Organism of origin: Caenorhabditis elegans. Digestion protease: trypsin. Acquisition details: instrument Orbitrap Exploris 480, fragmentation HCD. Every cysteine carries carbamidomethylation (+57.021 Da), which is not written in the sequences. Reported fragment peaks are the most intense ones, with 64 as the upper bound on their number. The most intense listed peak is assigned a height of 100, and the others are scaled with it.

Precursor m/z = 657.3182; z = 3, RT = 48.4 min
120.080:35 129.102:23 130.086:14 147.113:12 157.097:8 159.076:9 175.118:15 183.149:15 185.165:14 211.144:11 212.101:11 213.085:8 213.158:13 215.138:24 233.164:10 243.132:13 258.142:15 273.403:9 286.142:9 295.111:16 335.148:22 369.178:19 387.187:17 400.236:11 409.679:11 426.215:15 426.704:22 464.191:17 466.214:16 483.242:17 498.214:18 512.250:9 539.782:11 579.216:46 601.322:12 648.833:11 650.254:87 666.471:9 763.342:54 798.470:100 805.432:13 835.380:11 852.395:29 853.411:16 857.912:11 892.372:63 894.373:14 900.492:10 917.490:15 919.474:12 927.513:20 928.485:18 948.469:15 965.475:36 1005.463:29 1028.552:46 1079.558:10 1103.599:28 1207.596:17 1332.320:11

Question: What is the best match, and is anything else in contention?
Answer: NPFAGHVELIELADECR
Reliability: very high

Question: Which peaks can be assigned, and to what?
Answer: [(120.080, "imm(F)"), (175.118, "y1"), (212.101, "b2"), (215.138, "internal EL-CO"), (243.132, "internal EL"), (335.148, "y2"), (426.704, "b8^2"), (464.191, "y3"), (483.242, "b9^2"), (539.782, "b10^2"), (579.216, "y4"), (650.254, "y5"), (763.342, "y6"), (835.380, "b8-NH3"), (852.395, "b8"), (892.372, "y7"), (965.475, "b9"), (1005.463, "y8"), (1207.596, "b11")]

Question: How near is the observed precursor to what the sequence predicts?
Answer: theoretical_mz=657.3194; error=-1.8 ppm.

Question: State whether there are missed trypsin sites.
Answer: None.

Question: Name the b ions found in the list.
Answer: b2, b8, b9, b10 and b11.